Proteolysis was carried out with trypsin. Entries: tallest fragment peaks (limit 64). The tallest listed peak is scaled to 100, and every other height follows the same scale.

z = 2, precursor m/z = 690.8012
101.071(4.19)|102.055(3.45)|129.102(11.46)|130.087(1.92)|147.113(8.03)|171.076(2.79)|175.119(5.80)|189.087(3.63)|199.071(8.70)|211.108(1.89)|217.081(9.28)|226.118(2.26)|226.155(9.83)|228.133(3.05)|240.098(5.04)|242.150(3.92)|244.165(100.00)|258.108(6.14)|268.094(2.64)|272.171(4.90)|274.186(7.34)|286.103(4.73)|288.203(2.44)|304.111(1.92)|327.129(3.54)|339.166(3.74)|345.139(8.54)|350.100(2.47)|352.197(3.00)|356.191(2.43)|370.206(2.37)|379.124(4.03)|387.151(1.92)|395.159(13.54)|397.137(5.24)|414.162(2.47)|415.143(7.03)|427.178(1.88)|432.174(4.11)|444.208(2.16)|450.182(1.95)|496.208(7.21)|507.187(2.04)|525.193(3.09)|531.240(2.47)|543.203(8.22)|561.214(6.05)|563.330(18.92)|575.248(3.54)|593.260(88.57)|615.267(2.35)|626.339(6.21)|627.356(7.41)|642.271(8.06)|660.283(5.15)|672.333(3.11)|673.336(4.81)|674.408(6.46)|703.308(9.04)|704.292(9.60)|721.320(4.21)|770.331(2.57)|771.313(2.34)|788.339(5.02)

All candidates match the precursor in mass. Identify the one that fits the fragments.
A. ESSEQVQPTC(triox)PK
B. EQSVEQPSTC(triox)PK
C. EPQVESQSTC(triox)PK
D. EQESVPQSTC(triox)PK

A.

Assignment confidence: fairly high, 90%
Peak annotations: 101.071 Imm-Q, 102.055 a1, 129.102 y1-H2O, 130.087 y1-NH3, 147.113 y1, 189.087 a2, 199.071 b2-H2O, 217.081 b2, 226.118 internal-QP, 226.155 y2-H2O, 228.133 internal-QV, 240.098 internal-EQ-H2O, 244.165 y2, 258.108 internal-EQ, 286.103 b3-H2O, 304.111 b3, 327.129 internal-SEQ-H2O, 345.139 internal-SEQ, 350.100 internal-PTC(triox), 356.191 internal-QVQ, 395.159 y3, 415.143 b4-H2O, 432.174 internal-SSEQ, 444.208 internal-SEQV, 496.208 y4, 543.203 b5-H2O, 561.214 b5, 575.248 y5-H2O, 593.260 y5, 642.271 b6-H2O, 660.283 b6, 703.308 y6-H2O, 704.292 y6-NH3, 721.320 y6, 770.331 b7-H2O, 771.313 b7-NH3, 788.339 b7